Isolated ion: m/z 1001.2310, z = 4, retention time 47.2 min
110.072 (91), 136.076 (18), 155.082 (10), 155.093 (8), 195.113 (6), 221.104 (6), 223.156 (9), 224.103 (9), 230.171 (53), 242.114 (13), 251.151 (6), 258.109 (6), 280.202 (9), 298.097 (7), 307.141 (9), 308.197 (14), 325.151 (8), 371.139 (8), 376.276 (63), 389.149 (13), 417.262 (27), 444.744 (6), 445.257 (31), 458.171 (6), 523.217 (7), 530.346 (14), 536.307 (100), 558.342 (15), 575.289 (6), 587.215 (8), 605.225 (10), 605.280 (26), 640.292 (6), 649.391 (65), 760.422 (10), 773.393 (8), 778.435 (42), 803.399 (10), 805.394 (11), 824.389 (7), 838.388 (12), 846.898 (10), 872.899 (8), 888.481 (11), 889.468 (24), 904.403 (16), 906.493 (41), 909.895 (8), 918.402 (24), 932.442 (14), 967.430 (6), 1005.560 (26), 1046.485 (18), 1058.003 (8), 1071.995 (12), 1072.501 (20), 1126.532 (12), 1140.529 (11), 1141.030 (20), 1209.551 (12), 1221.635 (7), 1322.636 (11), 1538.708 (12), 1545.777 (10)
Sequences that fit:
#1 (+229.16)-ESEK(+100.02)ENYLSEHC(+57.02)PPLHIP(+15.99)GSMSEVQELC(+57.02)K(+229.16) (65%)
#2 (+229.16)-ESEK(+100.02)ENYLSEHC(+57.02)PPLHIPGSM(+15.99)SEVQELC(+57.02)K(+229.16) (25%)
Localization is not certain.
From protein: Troponin I, fast skeletal muscle (Tnni2, P13412); Location: 38-66; Protein's organism: Mus musculus; Observed mass: 4000.895 Da
Identified fragments for the first candidate:
110.072 immonium H
136.076 immonium Y
195.113 int PP
223.156 int LH-CO
230.171 cleaved tag
251.151 int LH
258.109 int QE
298.097 int HC(+57.02)
308.197 int PPL
376.276 y1
389.149 int P(+15.99)GSM
444.744 y5-H2O++
445.257 int PPLH
536.307 y2
558.342 int PPLHI
575.289 b3
605.225 int P(+15.99)GSMSE
605.280 b7++
649.391 y3
760.422 y4-H2O
778.435 y4
803.399 b4
805.394 y12++
838.388 b11++
888.481 y5-H2O
889.468 y5-NH3
906.493 y5
909.895 b12-NH3++
918.402 b12++
932.442 b5
1005.560 y6
1046.485 b6
1071.995 b15++
1072.501 b15++ iso1
1140.529 b16++
1141.030 b16++ iso1
1209.551 b7
1221.635 y8
1322.636 b8
1538.708 b10

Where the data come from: The sample was obtained from Mus musculus. Recorded for this sample: strain: C57BL/6 background; material: tibialis anterior muscle; health: mixed: healthy and Duchenne muscular dystrophy models; time: 16 weeks of age; multiplexed genotypes: wild type, mdx, mdx52 (3 mice each); fraction: IEF fraction 41. Enzymatic digestion was performed using trypsin. The instrument in this experiment was Q Exactive; ions were fragmented by HCD.